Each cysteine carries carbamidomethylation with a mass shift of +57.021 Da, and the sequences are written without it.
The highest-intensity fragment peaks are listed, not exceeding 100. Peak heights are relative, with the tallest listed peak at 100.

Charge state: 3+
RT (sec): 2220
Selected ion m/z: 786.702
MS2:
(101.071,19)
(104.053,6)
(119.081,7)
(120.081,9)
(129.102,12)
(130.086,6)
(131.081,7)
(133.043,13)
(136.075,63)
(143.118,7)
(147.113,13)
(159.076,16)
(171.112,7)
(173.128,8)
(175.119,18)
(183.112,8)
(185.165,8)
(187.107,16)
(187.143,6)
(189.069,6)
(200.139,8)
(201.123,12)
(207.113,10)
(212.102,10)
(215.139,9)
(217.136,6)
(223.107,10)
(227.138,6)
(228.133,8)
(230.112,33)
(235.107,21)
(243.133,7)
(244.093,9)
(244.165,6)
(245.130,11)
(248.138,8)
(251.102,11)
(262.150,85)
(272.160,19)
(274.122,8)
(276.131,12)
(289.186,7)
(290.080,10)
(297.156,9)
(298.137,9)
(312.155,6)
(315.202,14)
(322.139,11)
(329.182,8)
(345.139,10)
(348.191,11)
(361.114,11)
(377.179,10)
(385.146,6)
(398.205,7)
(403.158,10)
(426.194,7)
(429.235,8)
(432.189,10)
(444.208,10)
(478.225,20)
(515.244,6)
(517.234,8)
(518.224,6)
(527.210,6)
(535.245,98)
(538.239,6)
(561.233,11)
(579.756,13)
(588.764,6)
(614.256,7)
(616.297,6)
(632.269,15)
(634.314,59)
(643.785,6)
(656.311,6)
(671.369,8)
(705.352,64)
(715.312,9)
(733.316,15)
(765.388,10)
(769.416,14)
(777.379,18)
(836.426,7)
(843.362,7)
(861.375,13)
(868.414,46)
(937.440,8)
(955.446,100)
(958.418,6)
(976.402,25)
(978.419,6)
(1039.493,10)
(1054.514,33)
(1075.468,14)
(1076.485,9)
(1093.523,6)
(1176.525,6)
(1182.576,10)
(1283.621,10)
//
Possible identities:
1. SALCEATGADVTQVSYAVGTDSR [99%]
Calculated mass: 2357.0805 Da | Bonds covered: 20 of 22 | Peptide ends: one end was not made by the enzyme | Residues whose order the peaks leave open: S1-A2, G8-A9
Fragment assignments: 955.446 -> y9; 535.245 -> y5; 262.150 -> y2; 705.352 -> y7; 136.075 -> imm(Y); 634.314 -> y6; 868.414 -> y8; 1054.514 -> y10; 230.112 -> internal TQ; 976.402 -> b10; 235.107 -> internal YA; 478.225 -> y4; 101.071 -> imm(Q); 272.160 -> b3; 175.119 -> y1; 187.107 -> internal VS; 159.076 -> b2; 632.269 -> b6; 733.316 -> b7; 1075.468 -> b11; 861.375 -> b9; 133.043 -> imm(C(cam)); 201.123 -> internal VT; 322.139 -> internal SYA; 561.233 -> b5; 361.114 -> internal CEA; 251.102 -> internal SY; 444.208 -> internal DVTQ; 377.179 -> y3; 432.189 -> b4; 1283.621 -> y12; 290.080 -> internal CE; 223.107 -> internal SY-CO; 345.139 -> internal TGAD; 1182.576 -> y11; 207.113 -> internal YA-CO; 212.102 -> internal TQ-H2O; 244.093 -> internal GAD; 715.312 -> b7-H2O; 517.234 -> y5-H2O; 937.440 -> y9-H2O; 183.112 -> internal VT-H2O; 274.122 -> internal LC; 228.133 -> internal QV; 200.139 -> internal QV-CO; 329.182 -> internal VTQ; 173.128 -> internal VT-CO; 171.112 -> internal AV; 131.081 -> a2; 843.362 -> b9-H2O; 614.256 -> b6-H2O; 426.194 -> y8-NH3^2; 143.118 -> internal AV-CO; 244.165 -> a3; 1176.525 -> b12; 518.224 -> y5-NH3

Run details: Taxonomy: Arabidopsis thaliana. Sample conditions: material: anthers; time: flower stage 12-15; genotype: QQS overexpression (35S:QQS-GFP); extract: anti-GFP immunoprecipitation. Digestion protease: trypsin. How were the spectra acquired? On LTQ, using HCD.